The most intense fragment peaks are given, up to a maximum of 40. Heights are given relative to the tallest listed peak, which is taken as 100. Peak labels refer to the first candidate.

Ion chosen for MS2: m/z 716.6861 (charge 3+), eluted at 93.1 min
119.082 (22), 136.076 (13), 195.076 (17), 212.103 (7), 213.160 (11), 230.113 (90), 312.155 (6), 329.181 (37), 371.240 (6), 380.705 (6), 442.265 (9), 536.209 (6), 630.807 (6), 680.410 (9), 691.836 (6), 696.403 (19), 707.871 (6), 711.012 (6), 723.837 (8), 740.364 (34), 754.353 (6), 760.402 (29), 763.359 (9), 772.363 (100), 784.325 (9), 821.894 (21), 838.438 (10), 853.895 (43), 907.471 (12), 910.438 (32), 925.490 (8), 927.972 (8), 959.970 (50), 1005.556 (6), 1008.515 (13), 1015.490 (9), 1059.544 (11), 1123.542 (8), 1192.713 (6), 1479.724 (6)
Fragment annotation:
  136.076 immonium Y
  212.103 b2-H2O
  213.160 internal VL
  230.113 b2
  312.155 b3-NH3
  329.181 b3
  371.240 y3-CH4SO
  380.705 y6++
  442.265 b4
  536.209 internal PEGHD
  630.807 y10++
  691.836 y12-CH4SO++
  696.403 y6-CH4SO
  711.012 prec-NH3+++
  723.837 y12++
  740.364 y13-CH4SO++
  760.402 y6
  763.359 y13-H2O++
  772.363 y13++
  821.894 y14-CH4SO++
  853.895 y14++
  907.471 y7
  910.438 y15++
  927.972 y16-CH4SO++
  959.970 y16++
  1008.515 y8
  1015.490 y17-NH3++
  1059.544 y9-CH4SO
  1123.542 y9
  1479.724 y13-CH4SO
Ranking:
* TQVLYPEGHDTFPIDM(ox)LR (confidence 0.99)
Formula: C96H146N24O30S | Calculated mass: 2147.0357 Da | Precursor mass error: +0.3 ppm | Matched intensity: 87% | Backbone bonds with an ion: 10 of 17 | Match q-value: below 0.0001 | From protein: Glucose-6-phosphate isomerase (CHLRE_03g175400v5, A8IE23) | Position in protein: 626-643 | Organism: Chlamydomonas reinhardtii | Measured neutral mass: 2147.036 Da | Order taken from the database: T1-Q2, E7-G8, P13-R18

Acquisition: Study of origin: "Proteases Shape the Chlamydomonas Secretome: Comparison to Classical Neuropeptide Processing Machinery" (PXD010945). The specimen is from Chlamydomonas reinhardtii. Soluble secretome of mating Chlamydomonas reinhardtii gametes (plus and minus mixed) was analysed to find proteases and cleaved extracellular matrix proteins such as pherophorins. Proteins were fractionated by SDS-PAGE gel slices and identified by LC-MS/MS. Runs are replicate secretome preparations without a comparison between conditions. Conditions of this sample: material: soluble secretome of mating gametes; extract: SDS-PAGE gel slice, tryptic digest. Proteins were proteolysed with trypsin. MS used: Orbitrap Fusion.